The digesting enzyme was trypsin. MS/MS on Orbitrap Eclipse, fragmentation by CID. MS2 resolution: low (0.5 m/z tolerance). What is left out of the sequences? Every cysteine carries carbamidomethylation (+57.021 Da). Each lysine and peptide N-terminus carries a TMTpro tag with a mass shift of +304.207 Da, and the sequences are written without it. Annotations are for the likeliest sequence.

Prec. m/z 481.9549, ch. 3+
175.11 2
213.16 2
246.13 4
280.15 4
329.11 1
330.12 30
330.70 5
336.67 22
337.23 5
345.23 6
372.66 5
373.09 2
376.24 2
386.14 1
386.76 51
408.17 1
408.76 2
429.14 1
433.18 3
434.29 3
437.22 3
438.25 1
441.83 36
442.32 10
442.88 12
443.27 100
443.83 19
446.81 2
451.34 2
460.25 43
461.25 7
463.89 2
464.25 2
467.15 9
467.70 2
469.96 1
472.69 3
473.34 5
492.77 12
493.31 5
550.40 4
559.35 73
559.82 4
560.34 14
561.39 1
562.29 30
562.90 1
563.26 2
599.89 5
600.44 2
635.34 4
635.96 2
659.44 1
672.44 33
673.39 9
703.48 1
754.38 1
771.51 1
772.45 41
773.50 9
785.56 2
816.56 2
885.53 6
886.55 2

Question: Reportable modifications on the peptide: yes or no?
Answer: No, none.

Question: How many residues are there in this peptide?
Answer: A total of 11 residues.

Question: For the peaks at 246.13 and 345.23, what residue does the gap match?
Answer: The observed gap, 99.10, agrees with the residue mass of valine (V), 99.07.

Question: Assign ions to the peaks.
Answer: 246.13 y2+ | 280.15 y5++ | 336.67 y6++ | 345.23 y3+ | 386.76 b5++ | 433.18 b2+ | 434.29 b6-H2O++ | 441.83 y8++ | 443.27 b6++ | 460.25 y4+ | 461.25 y4+ M+1 | 492.77 b7++ | 550.40 b8++ | 559.35 y5+ | 562.29 b3+ | 599.89 b9++ | 635.34 b10++ | 672.44 y6+ | 673.39 y6+ M+1 | 772.45 b5+ | 773.50 b5+ M+1 | 885.53 b6+ | 886.55 b6+ M+1

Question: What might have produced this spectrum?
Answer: AGEPLLVDVAR (prob. 99%)

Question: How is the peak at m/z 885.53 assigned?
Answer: The m/z 885.53 peak is b6+, meaning the first 6 residues (AGEPLL), charge 1+.